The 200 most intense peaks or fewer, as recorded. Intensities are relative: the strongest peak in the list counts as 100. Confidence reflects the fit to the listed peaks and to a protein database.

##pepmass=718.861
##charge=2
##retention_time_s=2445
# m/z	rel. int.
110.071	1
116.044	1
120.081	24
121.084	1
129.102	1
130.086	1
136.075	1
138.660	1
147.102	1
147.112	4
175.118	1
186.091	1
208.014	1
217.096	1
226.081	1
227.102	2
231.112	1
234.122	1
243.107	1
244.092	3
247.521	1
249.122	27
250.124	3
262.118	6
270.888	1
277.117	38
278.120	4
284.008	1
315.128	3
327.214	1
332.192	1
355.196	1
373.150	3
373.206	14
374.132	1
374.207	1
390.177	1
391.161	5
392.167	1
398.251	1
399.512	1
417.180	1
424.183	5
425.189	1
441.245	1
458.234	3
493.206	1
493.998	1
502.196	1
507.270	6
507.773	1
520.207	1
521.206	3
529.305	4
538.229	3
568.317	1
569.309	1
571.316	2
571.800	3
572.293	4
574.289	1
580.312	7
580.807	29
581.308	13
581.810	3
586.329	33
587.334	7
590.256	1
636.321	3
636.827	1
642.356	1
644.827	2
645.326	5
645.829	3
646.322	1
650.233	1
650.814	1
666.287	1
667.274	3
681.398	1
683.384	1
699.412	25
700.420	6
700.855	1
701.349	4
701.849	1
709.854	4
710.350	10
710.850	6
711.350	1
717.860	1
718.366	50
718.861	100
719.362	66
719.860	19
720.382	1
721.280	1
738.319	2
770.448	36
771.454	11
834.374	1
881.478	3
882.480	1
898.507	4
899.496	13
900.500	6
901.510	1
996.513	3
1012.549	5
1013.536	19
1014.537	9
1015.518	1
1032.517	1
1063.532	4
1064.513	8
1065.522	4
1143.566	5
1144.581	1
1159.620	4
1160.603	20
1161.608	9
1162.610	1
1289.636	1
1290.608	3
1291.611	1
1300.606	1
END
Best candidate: FEFNQ(deam)ALGRPEK [98%]
Chemical formula: C65H97N17O20
Backbone bonds with an ion: 10 of 11
Protein: Ubiquitin carboxyl-terminal hydrolase 25 (USP25, Q9UHP3)
Residues: 377-388
Species: Homo sapiens
Neutral mass: 1435.707 Da
Residues the ladder does not order: P10-E11
What each peak is: 120.081: imm. F, 121.084: imm. F M+1, 129.102: y1-H2O, 130.086: y1-NH3, 147.112: y1, 227.102: int. PE, 234.122: int. FN-CO, 244.092: int. NQ(deam), 249.122: a2, 250.124: a2 M+1, 262.118: int. FN, 277.117: b2, 278.120: b2 M+1, 315.128: int. NQ(deam)A, 327.214: int. LGR, 355.196: y3-H2O, 373.150: int. EFN-H2O, 373.206: y3, 374.207: y3 M+1, 391.161: int. EFN, 392.167: int. EFN M+1, 398.251: int. ALGR, 424.183: b3, 425.189: b3 M+1, 441.245: y8-H2O++, 507.270: y9++, 507.773: y9++ M+1, 521.206: b4-NH3, 529.305: y4, 538.229: b4, 568.317: y5-H2O, 569.309: y5-NH3, 571.800: y10-H2O++, 572.293: y10-NH3++, 580.807: y10++, 581.308: y10++ M+1, 581.810: y10++ M+2, 586.329: y5, 587.334: y5 M+1, 636.321: y11-H2O++, 636.827: y11-H2O++ M+1, 645.326: y11++, 645.829: y11++ M+1, 667.274: b5, 681.398: y6-H2O, 699.412: y6, 700.420: y6 M+1, 709.854: p-H2O++, 710.350: p-NH3++, 710.850: p-NH3++ M+1, 711.350: p-NH3++ M+2, 718.861: p++, 719.362: p++ M+1, 719.860: p++ M+2, 721.280: b6-NH3, 770.448: y7, 771.454: y7 M+1, 834.374: b7-NH3, 881.478: y8-H2O, 882.480: y8-H2O M+1, 899.496: y8, 900.500: y8 M+1, 901.510: y8 M+2, 996.513: y9-NH3, 1013.536: y9, 1014.537: y9 M+1, 1064.513: b9, 1065.522: b9 M+1, 1143.566: b10-H2O, 1160.603: y10, 1161.608: y10 M+1, 1162.610: y10 M+2, 1289.636: y11, 1290.608: b11, 1291.611: b11 M+1

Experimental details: Material from Homo sapiens was analysed. The peptides result from digestion with trypsin. Method used for fragmentation: HCD.